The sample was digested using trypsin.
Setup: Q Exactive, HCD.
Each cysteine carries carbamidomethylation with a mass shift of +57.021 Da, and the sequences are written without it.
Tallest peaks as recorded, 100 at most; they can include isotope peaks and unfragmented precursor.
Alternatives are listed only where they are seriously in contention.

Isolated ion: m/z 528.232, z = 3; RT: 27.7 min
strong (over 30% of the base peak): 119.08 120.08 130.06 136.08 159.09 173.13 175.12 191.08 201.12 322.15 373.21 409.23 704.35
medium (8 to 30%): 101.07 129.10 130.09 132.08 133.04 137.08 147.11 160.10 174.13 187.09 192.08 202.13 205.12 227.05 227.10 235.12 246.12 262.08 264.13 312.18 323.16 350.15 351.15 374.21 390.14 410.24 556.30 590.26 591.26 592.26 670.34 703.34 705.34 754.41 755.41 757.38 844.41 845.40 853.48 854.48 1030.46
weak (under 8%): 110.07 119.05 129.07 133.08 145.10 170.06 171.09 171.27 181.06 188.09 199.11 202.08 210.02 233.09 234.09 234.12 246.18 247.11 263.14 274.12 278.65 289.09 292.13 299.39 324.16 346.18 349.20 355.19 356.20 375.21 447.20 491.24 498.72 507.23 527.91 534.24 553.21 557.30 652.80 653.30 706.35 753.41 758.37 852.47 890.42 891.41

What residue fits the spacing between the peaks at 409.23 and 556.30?
For a gap of 147.07, the match is phenylalanine (F), with residue mass 147.07.

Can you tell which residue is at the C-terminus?
The residue is arginine (R).

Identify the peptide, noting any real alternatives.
{"TCQYWSSNFPHR": "almost certain"}

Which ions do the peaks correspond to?
101.07 = immonium Q, 110.07 = immonium H, 120.08 = immonium F, 133.04 = immonium C(cam), 136.08 = immonium Y, 137.08 = immonium Y iso1, 159.09 = immonium W, 160.10 = immonium W iso1, 175.12 = y(1), 205.12 = y(3)++, 234.09 = a(2), 262.08 = b(2), 278.65 = y(4)++, 312.18 = y(2), 390.14 = b(3), 409.23 = y(3), 410.24 = y(3) iso1, 507.23 = y(8)-NH3++, 553.21 = b(4), 556.30 = y(4), 557.30 = y(4) iso1, 670.34 = y(5), 757.38 = y(6), 844.41 = y(7)

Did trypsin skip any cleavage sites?
No site was missed.